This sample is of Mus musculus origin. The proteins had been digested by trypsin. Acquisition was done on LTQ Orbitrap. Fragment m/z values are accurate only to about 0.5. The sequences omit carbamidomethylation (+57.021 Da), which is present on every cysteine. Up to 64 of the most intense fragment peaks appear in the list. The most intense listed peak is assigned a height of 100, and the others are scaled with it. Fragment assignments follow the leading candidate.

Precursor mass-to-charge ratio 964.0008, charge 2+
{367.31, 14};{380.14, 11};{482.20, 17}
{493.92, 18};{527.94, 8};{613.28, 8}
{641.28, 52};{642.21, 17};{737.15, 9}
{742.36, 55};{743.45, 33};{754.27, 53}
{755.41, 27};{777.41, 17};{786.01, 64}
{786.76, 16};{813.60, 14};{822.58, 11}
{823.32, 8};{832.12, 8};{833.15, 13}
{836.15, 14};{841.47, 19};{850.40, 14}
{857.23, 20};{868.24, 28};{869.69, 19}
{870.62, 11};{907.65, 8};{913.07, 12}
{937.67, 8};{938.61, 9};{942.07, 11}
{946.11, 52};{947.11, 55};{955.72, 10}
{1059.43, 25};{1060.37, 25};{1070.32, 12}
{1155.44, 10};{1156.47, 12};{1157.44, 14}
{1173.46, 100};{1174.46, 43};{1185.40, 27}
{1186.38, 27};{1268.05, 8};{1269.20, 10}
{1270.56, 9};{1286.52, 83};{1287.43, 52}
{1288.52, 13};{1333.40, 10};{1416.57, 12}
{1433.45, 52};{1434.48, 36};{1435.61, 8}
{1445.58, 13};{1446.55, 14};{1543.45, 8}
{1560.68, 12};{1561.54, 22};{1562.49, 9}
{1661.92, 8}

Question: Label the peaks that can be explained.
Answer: 367.31 y3 +TIK[+6.0201] | 482.20 y4 +D | 742.36 y6 +FL | 857.23 y7 +D | 1059.43 y9 +TT | 1173.46 y10 +N | 1286.52 y11 +L | 1433.45 y12 +F | 786.01 y13²⁺ +H | 907.65 y15²⁺ +NE | 493.92 b4 | 641.28 b5 +F | 754.27 b6 +L | 868.24 b7 +N | 1070.32 b9 +TT | 1185.40 b10 +D | 1445.58 b12 +FL | 1560.68 b13 +D | 1155.44 y10-H2O | 1156.47 y10-NH3 | 1416.57 y12-NH3 | 737.15 b6-NH3 | 1543.45 b13-NH3 | 613.28 a5 | 1157.44 a10 | 850.40 b7-H2O or y14²⁺ | 642.21 b5 iso1 | 743.45 y6 iso1 | 755.41 b6 iso1 | 1174.46 y10 iso1 | 1287.43 y11 iso1 | 1434.48 y12 iso1 | 1446.55 b12 iso1

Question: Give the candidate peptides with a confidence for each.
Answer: LNEHFLNTTDFLDTIK[+6.0201]
How sure: 99%

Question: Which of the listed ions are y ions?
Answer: y3, y4, y6, y7, y9, y10, y11, y12, y13 and y15.

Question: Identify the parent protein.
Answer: Isocitrate dehydrogenase [NADP], mitochondrial (Idh2, P54071), residues 427 to 442.

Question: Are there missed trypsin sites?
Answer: Count: 0.